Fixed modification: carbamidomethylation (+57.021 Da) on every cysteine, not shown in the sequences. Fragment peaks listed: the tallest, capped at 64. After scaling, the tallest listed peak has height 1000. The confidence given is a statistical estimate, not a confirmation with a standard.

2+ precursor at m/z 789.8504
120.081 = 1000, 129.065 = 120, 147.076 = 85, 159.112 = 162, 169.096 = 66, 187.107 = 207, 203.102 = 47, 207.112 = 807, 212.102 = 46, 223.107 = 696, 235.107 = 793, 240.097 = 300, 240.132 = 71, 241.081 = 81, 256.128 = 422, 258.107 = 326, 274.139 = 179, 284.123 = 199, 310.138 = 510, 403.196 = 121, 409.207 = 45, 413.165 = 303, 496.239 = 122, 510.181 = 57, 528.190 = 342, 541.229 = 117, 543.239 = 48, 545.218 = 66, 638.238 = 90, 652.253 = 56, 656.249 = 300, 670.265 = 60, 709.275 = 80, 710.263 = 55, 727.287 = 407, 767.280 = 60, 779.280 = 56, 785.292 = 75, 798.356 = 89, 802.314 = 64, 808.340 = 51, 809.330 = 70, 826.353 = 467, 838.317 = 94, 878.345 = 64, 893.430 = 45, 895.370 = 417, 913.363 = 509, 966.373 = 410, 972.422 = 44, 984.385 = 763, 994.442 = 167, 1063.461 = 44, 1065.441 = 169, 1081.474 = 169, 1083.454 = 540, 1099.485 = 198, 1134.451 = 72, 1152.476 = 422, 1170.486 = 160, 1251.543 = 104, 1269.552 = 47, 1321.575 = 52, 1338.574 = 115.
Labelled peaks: 120.081 is Imm-F, 159.112 is internal VS-CO, 169.096 is internal VS-H2O, 187.107 is internal VS, 207.112 is internal SF-CO, 223.107 is y2, 235.107 is internal SF, 240.097 is b2-H2O, 241.081 is b2-NH3, 256.128 is internal SVS-H2O, 258.107 is b2, 274.139 is internal SVS, 284.123 is internal PGE, 310.138 is y3, 409.207 is y4, 413.165 is internal PGEE, 496.239 is y5, 528.190 is internal PGEED, 652.253 is b6-H2O, 656.249 is internal PGEEDQ, 670.265 is b6, 767.280 is b7-H2O, 785.292 is b7, 966.373 is b9-H2O, 984.385 is b9, 1065.441 is b10-H2O, 1083.454 is b10, 1152.476 is b11-H2O, 1170.486 is b11, 1251.543 is b12-H2O, 1269.552 is b12, 1321.575 is y13, 1338.574 is b13-H2O
Proposed peptide: EQPGEEDQAVSVSFG
P(correct): 99%
Other candidates: n/a
PTMs: none
Chemical formula: C66H99N17O28
Theoretical neutral mass: 1577.6845 Da
Explained intensity: 71%
Cleavages seen: 8 of 14
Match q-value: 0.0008
Order not shown by the fragments: E1-Q2, P3-E6, Q8-A9, F14-G15

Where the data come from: Species sampled: Mus musculus. Data were acquired on peptides that had not been treated with a protease. The mass spectrometer used for acquisition was Q Exactive.